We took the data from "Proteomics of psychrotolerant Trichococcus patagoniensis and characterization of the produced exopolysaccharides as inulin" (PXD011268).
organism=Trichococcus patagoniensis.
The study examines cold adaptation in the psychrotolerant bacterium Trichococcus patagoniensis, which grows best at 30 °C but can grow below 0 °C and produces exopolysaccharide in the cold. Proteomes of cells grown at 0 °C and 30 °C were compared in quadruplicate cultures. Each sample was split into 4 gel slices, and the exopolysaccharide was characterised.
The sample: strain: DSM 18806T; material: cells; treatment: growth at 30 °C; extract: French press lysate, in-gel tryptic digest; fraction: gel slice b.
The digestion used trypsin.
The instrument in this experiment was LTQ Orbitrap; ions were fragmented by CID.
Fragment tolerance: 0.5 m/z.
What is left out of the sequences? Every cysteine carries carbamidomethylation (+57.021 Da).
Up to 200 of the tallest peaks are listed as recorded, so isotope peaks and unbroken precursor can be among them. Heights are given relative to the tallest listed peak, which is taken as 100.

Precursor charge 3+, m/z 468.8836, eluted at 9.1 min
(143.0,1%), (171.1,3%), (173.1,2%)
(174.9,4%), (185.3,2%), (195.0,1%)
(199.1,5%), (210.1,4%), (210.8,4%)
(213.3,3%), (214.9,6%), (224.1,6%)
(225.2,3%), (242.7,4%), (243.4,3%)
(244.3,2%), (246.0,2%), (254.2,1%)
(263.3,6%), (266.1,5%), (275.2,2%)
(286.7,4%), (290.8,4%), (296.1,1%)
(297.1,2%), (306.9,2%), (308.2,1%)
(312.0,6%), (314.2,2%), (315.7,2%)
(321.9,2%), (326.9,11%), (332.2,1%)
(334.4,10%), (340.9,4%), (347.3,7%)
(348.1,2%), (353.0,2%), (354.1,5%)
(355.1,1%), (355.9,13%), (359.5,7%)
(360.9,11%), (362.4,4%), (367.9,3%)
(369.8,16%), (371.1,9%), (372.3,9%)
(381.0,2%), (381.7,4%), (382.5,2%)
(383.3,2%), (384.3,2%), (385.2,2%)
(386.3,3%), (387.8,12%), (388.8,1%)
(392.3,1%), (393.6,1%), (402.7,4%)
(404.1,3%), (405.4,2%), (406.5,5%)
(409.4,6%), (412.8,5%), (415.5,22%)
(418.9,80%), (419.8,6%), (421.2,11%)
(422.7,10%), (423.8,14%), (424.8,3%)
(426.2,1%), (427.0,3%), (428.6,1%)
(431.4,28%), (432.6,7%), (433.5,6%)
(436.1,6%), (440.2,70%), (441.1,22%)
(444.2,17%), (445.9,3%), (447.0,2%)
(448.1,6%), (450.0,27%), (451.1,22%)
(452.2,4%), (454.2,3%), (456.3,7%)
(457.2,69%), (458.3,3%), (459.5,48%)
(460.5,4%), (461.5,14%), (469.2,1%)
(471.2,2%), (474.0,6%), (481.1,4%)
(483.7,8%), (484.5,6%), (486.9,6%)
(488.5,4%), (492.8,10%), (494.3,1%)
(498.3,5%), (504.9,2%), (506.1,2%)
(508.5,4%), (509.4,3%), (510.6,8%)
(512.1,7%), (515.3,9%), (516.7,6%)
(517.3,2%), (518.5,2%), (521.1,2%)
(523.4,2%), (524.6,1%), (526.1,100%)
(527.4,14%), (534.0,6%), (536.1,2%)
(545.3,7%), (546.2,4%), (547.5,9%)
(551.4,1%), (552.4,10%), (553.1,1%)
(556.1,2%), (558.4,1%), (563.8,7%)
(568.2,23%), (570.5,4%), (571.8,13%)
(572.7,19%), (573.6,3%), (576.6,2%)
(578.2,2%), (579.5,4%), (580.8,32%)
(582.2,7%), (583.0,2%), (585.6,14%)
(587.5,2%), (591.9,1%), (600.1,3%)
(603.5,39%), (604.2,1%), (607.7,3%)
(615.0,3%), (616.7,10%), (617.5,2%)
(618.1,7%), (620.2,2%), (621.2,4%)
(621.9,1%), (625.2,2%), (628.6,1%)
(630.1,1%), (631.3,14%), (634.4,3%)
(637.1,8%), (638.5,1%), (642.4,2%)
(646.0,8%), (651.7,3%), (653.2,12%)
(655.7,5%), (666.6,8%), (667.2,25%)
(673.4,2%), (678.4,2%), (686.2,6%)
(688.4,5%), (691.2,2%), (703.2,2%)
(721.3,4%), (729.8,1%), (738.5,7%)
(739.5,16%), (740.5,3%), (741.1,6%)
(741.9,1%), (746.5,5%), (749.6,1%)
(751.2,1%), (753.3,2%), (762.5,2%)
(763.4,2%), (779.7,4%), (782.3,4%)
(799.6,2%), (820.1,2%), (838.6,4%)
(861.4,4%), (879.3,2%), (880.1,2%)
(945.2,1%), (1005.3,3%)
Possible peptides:
- GRTPNPDVM(+15.99)CNK: 0.98
Mods: oxidation on M9
Chemical formula: C55H93N19O20S2
Calculated mass: 1403.6286 Da
Bonds covered: 7 of 11
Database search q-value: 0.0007
Protein match: tRNA-specific 2-thiouridylase MnmA (mnmA, A0A2T5IR89)
Protein's organism: Trichococcus patagoniensis
Stretches of unproven order: R2-N5, N11-K12
Peak identities: b(7)²⁺ = 369.8; b(8)²⁺ = 418.9; y(3) = 421.2; y(7)²⁺ = 440.2; y(11)³⁺ = 450.0; b(9)-H2O²⁺ = 483.7; b(9)²⁺ = 492.8; b(5) = 526.1; y(4) = 568.2; b(10)²⁺ = 572.7; y(5) = 667.2; y(6) = 782.3; y(7) = 879.3